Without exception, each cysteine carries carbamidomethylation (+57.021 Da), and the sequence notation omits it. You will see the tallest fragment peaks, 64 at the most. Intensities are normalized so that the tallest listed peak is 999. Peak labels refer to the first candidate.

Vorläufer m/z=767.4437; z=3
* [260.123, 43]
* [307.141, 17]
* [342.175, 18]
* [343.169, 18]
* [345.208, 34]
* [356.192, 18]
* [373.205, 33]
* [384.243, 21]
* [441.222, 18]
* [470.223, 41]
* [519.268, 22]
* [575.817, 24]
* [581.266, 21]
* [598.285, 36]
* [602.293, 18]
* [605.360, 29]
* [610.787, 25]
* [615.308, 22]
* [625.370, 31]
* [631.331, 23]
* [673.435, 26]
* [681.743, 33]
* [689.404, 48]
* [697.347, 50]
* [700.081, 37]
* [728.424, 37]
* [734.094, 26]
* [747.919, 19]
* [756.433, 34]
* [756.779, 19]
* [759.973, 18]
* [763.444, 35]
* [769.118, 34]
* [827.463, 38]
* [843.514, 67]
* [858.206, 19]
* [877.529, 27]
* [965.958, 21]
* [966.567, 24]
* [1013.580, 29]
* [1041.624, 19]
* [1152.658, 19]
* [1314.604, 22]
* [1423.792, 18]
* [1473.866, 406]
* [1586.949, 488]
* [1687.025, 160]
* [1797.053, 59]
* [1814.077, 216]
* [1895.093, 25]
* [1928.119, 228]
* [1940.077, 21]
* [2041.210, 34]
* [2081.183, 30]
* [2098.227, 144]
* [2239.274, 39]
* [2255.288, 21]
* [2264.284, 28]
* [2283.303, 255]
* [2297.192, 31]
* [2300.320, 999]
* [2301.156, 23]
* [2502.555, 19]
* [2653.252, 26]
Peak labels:
- b3, 260.123
- internal-NQV, 342.175
- internal-LNQ, 356.192
- b4, 373.205
- b5-NH3, 470.223
- b6-NH3, 598.285
- b6, 615.308
- b7-NH3, 697.347
- y18^3, 700.081
- y12-H2O^2, 728.424
- y6, 763.444
- b8, 827.463
- y14^2, 843.514
- y8, 1013.580
- y12, 1473.866
- y13, 1586.949
- y15-NH3, 1797.053
- y15, 1814.077
- y16, 1928.119
- y17, 2041.210
- y18-NH3, 2081.183
- y18, 2098.227
- p, 2300.320
Interpretation: TTGLNQVLPLIHHLLFSLQR
Confidence in the match: almost certain
Molecular formula: C106H174N30O27
Calculated mass: 2299.3165 Da
Bonds covered: 9 of 19
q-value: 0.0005
Protein: Zinc finger BED domain-containing protein 6 (Zbed6, D2EAC2)
Protein positions: 709-728
Organism: Mus musculus
Measured neutral mass: 2299.309 Da

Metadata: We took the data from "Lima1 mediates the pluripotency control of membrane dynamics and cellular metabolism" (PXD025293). The origin of the sample is Mus musculus. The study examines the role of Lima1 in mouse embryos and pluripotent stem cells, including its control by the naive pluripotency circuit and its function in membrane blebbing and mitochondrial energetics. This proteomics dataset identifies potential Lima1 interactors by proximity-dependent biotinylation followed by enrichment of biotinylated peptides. The sample: treatment: proximity-dependent biotinylation of Lima1 interactors; extract: anti-biotin antibody enrichment of biotinylated peptides. The proteins were cleaved with trypsin. Instrument = timsTOF Pro. Where isotope peaks gave a fragment's charge, it was converted to its singly charged m/z.